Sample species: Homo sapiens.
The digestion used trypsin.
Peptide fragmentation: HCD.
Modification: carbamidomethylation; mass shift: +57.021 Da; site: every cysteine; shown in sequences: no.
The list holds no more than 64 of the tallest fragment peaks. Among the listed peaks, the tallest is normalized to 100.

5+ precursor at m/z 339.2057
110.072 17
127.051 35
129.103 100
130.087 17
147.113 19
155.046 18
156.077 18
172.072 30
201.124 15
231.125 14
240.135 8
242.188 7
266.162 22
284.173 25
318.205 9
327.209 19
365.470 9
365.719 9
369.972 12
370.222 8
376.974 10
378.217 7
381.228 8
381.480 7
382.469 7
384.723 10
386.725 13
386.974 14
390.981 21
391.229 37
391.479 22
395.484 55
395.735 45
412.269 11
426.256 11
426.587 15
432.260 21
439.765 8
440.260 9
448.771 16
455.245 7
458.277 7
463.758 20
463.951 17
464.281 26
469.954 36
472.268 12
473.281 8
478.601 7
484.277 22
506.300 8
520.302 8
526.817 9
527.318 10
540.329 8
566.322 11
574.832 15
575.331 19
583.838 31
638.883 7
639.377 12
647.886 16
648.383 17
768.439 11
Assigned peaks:
147.113: y1
284.173: y2
412.269: y3
540.329: y4
327.209: y5 2+
768.439: y6
384.723: y6 2+
448.771: y7 2+
526.817: y9 2+
583.838: y10 2+
647.886: y11 2+
432.260: y11 3+
469.954: y12 3+
520.302: b10 2+
129.103: y1-H2O
130.087: y1-NH3
266.162: y2-H2O
439.765: y7-H2O 2+
440.260: y7-NH3 2+
574.832: y10-H2O 2+
575.331: y10-NH3 2+
638.883: y11-H2O 2+
639.377: y11-NH3 2+
110.072: imm. H
527.318: y9 2+ 13C
648.383: y11 2+ 13C
Possible sequences:
#1 LGNLKNGVKDIQKHK	0.99
Mods: none
Calculated mass: 1690.9842 Da
Precursor mass error: +4.6 ppm
Measured neutral mass: 1690.992 Da